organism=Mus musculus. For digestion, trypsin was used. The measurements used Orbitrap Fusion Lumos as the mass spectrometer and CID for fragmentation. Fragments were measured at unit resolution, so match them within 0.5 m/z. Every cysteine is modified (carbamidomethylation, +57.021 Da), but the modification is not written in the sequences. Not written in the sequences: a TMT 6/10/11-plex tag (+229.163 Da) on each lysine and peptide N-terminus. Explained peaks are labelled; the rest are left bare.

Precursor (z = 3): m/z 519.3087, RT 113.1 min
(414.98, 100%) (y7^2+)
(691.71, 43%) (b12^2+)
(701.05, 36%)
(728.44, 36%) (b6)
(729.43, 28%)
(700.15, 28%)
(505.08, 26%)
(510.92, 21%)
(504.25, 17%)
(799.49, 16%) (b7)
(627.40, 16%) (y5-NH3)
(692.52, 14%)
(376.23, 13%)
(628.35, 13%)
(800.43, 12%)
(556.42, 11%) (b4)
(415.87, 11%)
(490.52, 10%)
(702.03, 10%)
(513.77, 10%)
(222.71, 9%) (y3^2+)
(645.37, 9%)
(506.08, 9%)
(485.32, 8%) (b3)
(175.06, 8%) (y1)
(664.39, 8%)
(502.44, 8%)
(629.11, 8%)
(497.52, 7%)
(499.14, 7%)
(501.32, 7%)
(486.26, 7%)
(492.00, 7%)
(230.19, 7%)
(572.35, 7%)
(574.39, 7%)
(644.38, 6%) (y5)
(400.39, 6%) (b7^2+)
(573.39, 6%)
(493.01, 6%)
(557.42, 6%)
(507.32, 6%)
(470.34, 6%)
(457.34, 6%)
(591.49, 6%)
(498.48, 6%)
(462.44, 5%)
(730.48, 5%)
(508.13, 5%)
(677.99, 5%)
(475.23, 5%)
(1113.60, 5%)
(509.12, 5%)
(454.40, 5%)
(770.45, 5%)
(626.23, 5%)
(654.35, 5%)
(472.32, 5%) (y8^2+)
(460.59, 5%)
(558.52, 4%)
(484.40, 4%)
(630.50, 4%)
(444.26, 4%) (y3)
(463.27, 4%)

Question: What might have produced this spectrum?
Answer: ALAAGDAIAEIRR 99%

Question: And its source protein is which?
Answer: Dual specificity protein phosphatase 23 (Dusp23, Q6NT99), residues 115 to 127.

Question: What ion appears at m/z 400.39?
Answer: m/z 400.39 is labelled b7^2+, which refers to the first 7 residues (ALAAGDA), charge 2+.